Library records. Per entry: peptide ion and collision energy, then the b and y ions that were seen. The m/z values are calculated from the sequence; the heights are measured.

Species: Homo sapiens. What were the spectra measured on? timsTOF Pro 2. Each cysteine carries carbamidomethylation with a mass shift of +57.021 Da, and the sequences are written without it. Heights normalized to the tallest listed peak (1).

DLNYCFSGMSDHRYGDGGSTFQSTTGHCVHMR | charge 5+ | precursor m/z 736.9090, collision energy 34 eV
<peaks>
229.118	0.36 b2
306.159	0.61 y2
343.161	0.42 b3
420.192	0.39 y6(2+)
443.218	0.49 y3
499.226	1.00 y8(2+)
506.225	0.09 b4
542.287	0.55 y4
549.750	0.51 y9(2+)
593.266	0.66 y10(2+)
657.296	0.15 y11(2+)
702.317	0.47 y5
730.830	0.57 y12(2+)
839.376	0.41 y6
881.891	0.53 y16(2+)
896.398	0.13 y7
902.364	0.24 b15(2+)
957.377	0.57 b8
967.915	0.39 y18(2+)
988.389	0.51 b17(2+)
997.445	0.26 y8
1098.493	0.07 y9
1127.497	0.07 y20(2+)
1185.525	0.16 y10
</peaks>

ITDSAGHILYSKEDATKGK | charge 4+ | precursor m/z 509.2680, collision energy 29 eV
<peaks>
332.229	0.49 y3
398.203	0.32 b8(2+)
433.277	0.36 y4
438.743	0.61 y8(2+)
482.259	0.30 y9(2+)
504.314	0.42 y5
545.257	0.44 b6
563.791	0.23 y10(2+)
619.341	0.52 y6
620.333	0.87 y11(2+)
676.875	0.62 y12(2+)
682.315	0.36 b7
708.362	0.64 b13(2+)
745.404	0.72 y13(2+)
748.384	0.75 y7
773.915	0.64 y14(2+)
795.400	0.49 b8
809.433	0.63 y15(2+)
852.949	0.53 y16(2+)
876.479	1.00 y8
910.463	0.28 y17(2+)
963.511	0.38 y9
1126.574	0.38 y10
1239.658	0.28 y11
1352.742	0.13 y12
</peaks>

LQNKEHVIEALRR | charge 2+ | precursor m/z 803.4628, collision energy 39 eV
<peaks>
331.220	0.88 y2
484.288	0.30 b4
515.341	1.00 y4
613.330	0.40 b5
644.384	0.40 y5
750.389	0.54 b6
757.468	0.47 y6
849.458	0.20 b7
856.536	0.37 y7
962.542	0.21 b8
993.595	0.71 y8
1091.584	0.33 b9
1122.638	0.31 y9
1250.733	0.16 y10
1275.706	0.27 b11
1364.776	0.44 y11
1431.807	0.48 b12
</peaks>

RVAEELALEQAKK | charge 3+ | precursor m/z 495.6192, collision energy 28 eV
<peaks>
275.208	0.27 y2
327.214	0.14 b3
346.245	0.12 y3
349.695	0.16 b6(2+)
358.719	0.20 y6(2+)
394.237	0.13 y7(2+)
456.257	0.19 b4
474.303	0.09 y4
570.306	0.14 b10(2+)
585.299	1.00 b5
603.346	0.38 y5
698.383	0.40 b6
716.430	0.26 y6
769.420	0.56 b7
787.467	0.20 y7
882.504	0.15 b8
900.551	0.02 y8
1139.605	0.17 b10
</peaks>

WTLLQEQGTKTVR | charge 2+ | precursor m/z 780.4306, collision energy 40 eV
<peaks>
375.235	0.44 y3
401.218	0.48 b3
604.378	0.54 y5
661.399	0.38 y6
789.458	0.62 y7
918.500	1.00 y8
1046.559	0.20 y9
1159.643	0.38 y10
1385.742	0.32 b12
</peaks>

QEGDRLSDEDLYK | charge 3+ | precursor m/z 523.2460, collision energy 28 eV
<peaks>
423.260	0.87 y3
538.287	0.79 y4
569.791	1.00 y9(2+)
627.304	0.98 y10(2+)
655.815	0.92 y11(2+)
667.330	0.85 y5
711.313	0.77 b12(2+)
720.336	0.15 y12(2+)
782.357	0.87 y6
786.374	0.87 b7
869.389	0.65 y7
982.473	0.77 y8
</peaks>

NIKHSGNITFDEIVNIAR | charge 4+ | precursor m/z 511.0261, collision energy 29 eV
<peaks>
228.134	0.09 b2
359.240	0.41 y3
473.283	1.00 y4
572.352	0.74 y5
580.320	0.32 b5
614.309	0.81 b11(2+)
637.342	0.35 b6
678.831	0.68 b12(2+)
685.436	0.24 y6
751.385	0.50 b7
843.434	0.55 y15(2+)
864.469	0.33 b8
1112.585	0.50 b10
1227.612	0.45 b11
1356.654	0.25 b12
</peaks>